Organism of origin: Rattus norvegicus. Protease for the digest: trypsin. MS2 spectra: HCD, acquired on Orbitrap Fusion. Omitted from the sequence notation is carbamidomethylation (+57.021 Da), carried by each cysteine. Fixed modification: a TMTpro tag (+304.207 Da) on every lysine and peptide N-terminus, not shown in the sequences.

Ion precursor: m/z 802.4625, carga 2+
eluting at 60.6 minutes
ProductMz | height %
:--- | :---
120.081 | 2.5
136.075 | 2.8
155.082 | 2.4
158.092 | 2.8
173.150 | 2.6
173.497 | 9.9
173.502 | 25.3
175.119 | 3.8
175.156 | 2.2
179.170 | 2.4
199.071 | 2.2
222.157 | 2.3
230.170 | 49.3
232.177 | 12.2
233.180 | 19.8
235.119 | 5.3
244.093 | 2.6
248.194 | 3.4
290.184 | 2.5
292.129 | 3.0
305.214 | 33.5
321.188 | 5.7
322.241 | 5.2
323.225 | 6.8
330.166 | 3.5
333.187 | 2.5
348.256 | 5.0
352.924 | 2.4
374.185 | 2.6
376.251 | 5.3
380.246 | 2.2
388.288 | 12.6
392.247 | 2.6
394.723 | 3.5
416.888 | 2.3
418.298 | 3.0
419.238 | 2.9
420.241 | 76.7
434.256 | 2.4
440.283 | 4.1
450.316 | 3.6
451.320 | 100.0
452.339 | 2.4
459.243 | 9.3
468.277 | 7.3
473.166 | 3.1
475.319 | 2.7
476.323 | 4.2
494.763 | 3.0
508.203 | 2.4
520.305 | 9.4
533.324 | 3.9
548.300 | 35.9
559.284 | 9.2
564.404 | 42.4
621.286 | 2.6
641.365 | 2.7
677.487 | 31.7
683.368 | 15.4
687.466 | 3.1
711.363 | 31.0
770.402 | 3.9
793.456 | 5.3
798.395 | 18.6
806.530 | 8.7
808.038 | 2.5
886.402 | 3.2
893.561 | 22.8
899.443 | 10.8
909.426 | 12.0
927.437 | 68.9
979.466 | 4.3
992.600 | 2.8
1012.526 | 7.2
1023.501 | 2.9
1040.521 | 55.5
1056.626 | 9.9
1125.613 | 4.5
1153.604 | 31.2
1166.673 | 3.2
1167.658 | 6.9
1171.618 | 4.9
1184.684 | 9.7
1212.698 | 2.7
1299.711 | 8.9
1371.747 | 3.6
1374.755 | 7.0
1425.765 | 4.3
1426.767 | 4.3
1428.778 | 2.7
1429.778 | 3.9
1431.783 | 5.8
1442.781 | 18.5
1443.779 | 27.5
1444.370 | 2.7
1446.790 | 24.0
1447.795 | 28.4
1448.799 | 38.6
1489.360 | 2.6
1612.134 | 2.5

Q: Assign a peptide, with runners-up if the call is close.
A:
1. DQYSELLK, probability 99%

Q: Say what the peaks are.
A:
451.320: y(1)
564.404: y(2)
677.487: y(3)
806.530: y(4)
893.561: y(5)
1056.626: y(6)
1184.684: y(7)
420.241: b(1)
548.300: b(2)
711.363: b(3)
798.395: b(4)
927.437: b(5)
1040.521: b(6)
1153.604: b(7)
1166.673: y(7)-18
1167.658: y(7)-17
909.426: b(5)-18
1023.501: b(6)-17
392.247: a(1)
520.305: a(2)
683.368: a(3)
770.402: a(4)
899.443: a(5)
1012.526: a(6)
1125.613: a(7)
793.456: precursor-18^2
292.129: internal-QY
330.166: internal-SEL
508.203: internal-QYSE
136.075: imm. Y
305.214: cleaved tag

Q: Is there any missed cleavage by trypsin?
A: No, none.